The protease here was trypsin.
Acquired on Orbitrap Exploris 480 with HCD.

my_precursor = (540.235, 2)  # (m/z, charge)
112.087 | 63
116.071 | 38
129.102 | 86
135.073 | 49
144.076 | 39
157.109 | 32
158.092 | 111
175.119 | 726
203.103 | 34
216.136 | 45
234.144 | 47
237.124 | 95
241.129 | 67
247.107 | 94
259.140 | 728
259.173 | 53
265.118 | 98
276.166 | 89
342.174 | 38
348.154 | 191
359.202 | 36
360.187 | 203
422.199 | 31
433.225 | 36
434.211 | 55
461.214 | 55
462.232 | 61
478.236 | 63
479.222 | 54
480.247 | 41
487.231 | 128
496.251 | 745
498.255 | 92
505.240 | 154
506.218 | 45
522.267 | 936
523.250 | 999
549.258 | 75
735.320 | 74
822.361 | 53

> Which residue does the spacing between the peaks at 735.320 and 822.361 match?
Subtraction gives 87.041, which matches the residue mass of serine (S) (87.032).

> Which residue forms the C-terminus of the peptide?
Residue: arginine (R).

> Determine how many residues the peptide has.
11 amino acid residues.

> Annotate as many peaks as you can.
175.119 is y1 +R | 462.232 is y4 +GTE | 549.258 is y5 +S | 735.320 is y7 +GE | 822.361 is y8 +S | 157.109 is y1-H2O | 158.092 is y1-NH3 | 112.087 is R-NH3 immonium

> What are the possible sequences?
EGASGESGTER
Posterior probability: 0.99

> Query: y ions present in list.
y1, y4, y5, y7 and y8.

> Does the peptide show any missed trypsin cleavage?
There are none.

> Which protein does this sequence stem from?
ABC transporter related (Amuc_0963, B2UQR0), residues 290 to 300.

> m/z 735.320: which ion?
m/z 735.320 corresponds to y7, i.e. the last 7 residues (GESGTER), charge 1+.